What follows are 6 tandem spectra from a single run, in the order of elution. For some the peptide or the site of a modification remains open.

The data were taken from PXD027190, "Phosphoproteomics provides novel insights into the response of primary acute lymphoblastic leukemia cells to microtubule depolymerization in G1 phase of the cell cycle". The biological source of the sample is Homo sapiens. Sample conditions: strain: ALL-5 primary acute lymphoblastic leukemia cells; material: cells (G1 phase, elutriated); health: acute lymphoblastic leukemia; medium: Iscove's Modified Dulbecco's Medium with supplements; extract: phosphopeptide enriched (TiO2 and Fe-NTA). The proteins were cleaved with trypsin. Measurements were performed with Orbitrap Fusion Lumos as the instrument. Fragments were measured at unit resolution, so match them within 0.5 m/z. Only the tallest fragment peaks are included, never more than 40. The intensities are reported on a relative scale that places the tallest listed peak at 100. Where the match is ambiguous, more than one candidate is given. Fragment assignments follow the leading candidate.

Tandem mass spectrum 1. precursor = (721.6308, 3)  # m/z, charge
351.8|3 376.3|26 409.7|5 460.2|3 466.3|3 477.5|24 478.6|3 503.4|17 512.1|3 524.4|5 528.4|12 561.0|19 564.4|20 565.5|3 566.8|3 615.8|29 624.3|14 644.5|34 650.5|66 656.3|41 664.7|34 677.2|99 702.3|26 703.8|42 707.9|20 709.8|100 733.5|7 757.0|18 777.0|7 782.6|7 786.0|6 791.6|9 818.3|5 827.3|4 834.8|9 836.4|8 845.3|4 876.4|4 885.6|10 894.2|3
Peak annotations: 376.3 is y1 +K[+229.1629]; 477.5 is y2 +T; 564.4 is y3 +S; 818.3 is y5 +S[+79.9663]S; 524.4 is y8²⁺ +GGD; 615.8 is b10²⁺; 757.0 is b12²⁺ +DS[+79.9663]; 566.8 is b10-H3PO4²⁺; 624.3 is b11-H3PO4²⁺; 707.9 is b12-H3PO4²⁺; 791.6 is b13-H2O²⁺; 845.3 is b15-H3PO4²⁺; 885.6 is b15-H2O²⁺; 834.8 is b14-H2O²⁺ or b6; 478.6 is y2+i; 565.5 is y3+i
Sequences that fit:
1. [+229.1629]-ETTGSES[+79.9663]DGGDS[+79.9663]SSTK[+229.1629] 0.25
2. [+229.1629]-ETTGS[+79.9663]ESDGGDS[+79.9663]SSTK[+229.1629] 0.25
3. [+229.1629]-ETTGSES[+79.9663]DGGDSS[+79.9663]STK[+229.1629] 0.15
4. [+229.1629]-ETTGS[+79.9663]ESDGGDSS[+79.9663]STK[+229.1629] 0.15
5. another sequence or form 0.20
The peaks do not settle the modification site.

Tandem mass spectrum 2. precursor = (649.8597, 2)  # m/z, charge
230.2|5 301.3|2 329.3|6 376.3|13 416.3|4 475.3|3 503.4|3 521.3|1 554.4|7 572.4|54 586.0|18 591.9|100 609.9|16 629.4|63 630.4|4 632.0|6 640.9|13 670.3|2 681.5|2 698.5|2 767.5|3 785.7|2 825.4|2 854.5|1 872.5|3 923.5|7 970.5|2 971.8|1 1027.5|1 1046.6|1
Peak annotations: 376.3 is y1 +K[+229.1629]; 629.4 is y4 +PGV; 970.5 is y7 +SSS[+79.9663]; 329.3 is b1 +[+229.1629]-V; 416.3 is b2 +S; 503.4 is b3 +S; 670.3 is b4 +S[+79.9663]; 767.5 is b5 +P; 923.5 is b7 +GV; 698.5 is y5-H3PO4; 872.5 is y7-H3PO4; 572.4 is b4-H3PO4; 825.4 is b7-H3PO4; 301.3 is a1; 640.9 is precursor-H2O²⁺; 630.4 is y4+i
Sequences that fit:
1. [+229.1629]-VSSS[+79.9663]PGVK[+229.1629] 0.98
Order taken from the database: G6-V7

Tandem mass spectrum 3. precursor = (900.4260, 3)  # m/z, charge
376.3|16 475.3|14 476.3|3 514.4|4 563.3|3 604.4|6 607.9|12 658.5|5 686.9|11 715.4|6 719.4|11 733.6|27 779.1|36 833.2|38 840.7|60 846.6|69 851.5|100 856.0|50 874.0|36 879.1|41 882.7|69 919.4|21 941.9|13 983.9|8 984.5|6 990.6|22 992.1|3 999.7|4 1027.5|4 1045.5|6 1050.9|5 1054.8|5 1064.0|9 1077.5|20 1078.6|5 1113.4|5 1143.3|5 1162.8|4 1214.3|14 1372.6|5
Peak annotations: 376.3 is y1 +K[+229.1629]; 475.3 is y2 +V; 604.4 is y3 +E; 919.4 is y6 +ADE; 990.6 is y7 +A; 1077.5 is y8 +S; 607.9 is y9²⁺ +H; 658.5 is y10²⁺ +T; 1372.6 is y11 +G; 686.9 is y11²⁺; 779.1 is y13²⁺ +LA; 941.9 is y16²⁺ +NPD; 563.3 is b3 +[+229.1629]-VM[+15.9949]S; 983.9 is b17²⁺; 1162.8 is b20²⁺ +EEV; 715.4 is y4-H2O; 719.4 is b5-H3PO4; 1045.5 is b8-H3PO4; 846.6 is b14-H2O²⁺; 999.7 is b18-H3PO4²⁺; 1064.0 is b19-H3PO4²⁺ or y19-H3PO4²⁺; 1078.6 is y8+i
Sequences that fit:
1. [+229.1629]-VM[+15.9949]SSS[+79.9663]NPDLAGTHSAADEEVK[+229.1629] 0.50
2. [+229.1629]-VM[+15.9949]SS[+79.9663]SNPDLAGTHSAADEEVK[+229.1629] 0.35
3. [+229.1629]-VM[+15.9949]S[+79.9663]SSNPDLAGTHSAADEEVK[+229.1629] 0.15
The peaks do not settle the modification site.

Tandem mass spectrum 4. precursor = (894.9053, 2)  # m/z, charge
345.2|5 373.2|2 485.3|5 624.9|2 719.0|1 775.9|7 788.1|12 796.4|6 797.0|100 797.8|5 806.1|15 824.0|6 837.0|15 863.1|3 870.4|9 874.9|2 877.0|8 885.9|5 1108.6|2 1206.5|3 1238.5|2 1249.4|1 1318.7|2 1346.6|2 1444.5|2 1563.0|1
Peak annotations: 373.2 is y3 +PTR; 1206.5 is y9; 1444.5 is y11 +AS[+79.9663]; 345.2 is b1 +[+229.1629]-D; 1108.6 is y9-H3PO4; 1346.6 is y11-H3PO4; 485.3 is b3-H3PO4; 1318.7 is b9-H3PO4; 885.9 is precursor-H2O²⁺
Sequences that fit:
1. [+229.1629]-DAS[+79.9663]PINRWS[+79.9663]PTR 0.85
2. another sequence or form 0.15
Order taken from the database: A2-S3, P4-S9, P10-R12

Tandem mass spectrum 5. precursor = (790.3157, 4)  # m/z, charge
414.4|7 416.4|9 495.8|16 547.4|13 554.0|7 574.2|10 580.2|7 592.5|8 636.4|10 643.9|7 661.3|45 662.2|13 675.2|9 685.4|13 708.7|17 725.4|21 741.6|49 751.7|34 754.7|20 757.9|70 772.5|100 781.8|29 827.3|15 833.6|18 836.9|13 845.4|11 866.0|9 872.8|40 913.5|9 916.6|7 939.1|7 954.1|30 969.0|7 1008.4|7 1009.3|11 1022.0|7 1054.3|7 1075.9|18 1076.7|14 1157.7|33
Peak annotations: 580.2 is y4; 836.9 is y13²⁺; 872.8 is y14²⁺ +A; 954.1 is y15²⁺ +Y; 636.4 is y15³⁺; 1075.9 is y17²⁺ +DE; 1157.7 is y18²⁺ +Y; 833.6 is y20³⁺ +PS; 416.4 is b2 +[+229.1629]-EG; 547.4 is b3 +M; 661.3 is b4 +N; 845.4 is b6 +PS; 1008.4 is b7 +Y; 662.2 is b4+i
Sequences that fit:
1. [+229.1629]-EGMNPSYDEYADS[+79.9663]DEDQHDAYLER 0.70
2. [+229.1629]-EGMNPSYDEYADSDEDQHDAY[+79.9663]LER 0.20
3. [+229.1629]-EGMNPSYDEY[+79.9663]ADSDEDQHDAYLER 0.05
The peaks do not settle the modification site.

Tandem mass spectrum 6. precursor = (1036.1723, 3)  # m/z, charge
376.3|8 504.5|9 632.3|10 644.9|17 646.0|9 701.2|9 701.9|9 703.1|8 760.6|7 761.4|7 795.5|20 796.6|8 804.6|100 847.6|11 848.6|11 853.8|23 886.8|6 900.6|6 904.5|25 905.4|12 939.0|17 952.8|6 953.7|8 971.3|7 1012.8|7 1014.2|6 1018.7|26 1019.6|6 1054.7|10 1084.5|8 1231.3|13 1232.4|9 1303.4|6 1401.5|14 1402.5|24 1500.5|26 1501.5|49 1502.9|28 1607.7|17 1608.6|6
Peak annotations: 376.3 is y1 +K[+229.1629]; 504.5 is y2 +Q; 632.3 is y3 +Q; 760.6 is y4 +Q; 847.6 is y5 +S; 904.5 is y6 +G; 853.8 is y13²⁺; 971.3 is b6; 1084.5 is b7 +L; 1231.3 is b8 +F; 644.9 is b9²⁺ +G; 1401.5 is b10 +L; 1500.5 is b11 +V; 1303.4 is b10-H3PO4; 1402.5 is b11-H3PO4; 701.9 is b11-H3PO4²⁺; 905.4 is y6+i; 1232.4 is b8+i
Sequences that fit:
1. [+229.1629]-SES[+79.9663]NEDLFGLVPFDEITGSQQQK[+229.1629] 0.55
2. [+229.1629]-S[+79.9663]ESNEDLFGLVPFDEITGSQQQK[+229.1629] 0.45
The peaks do not settle the modification site.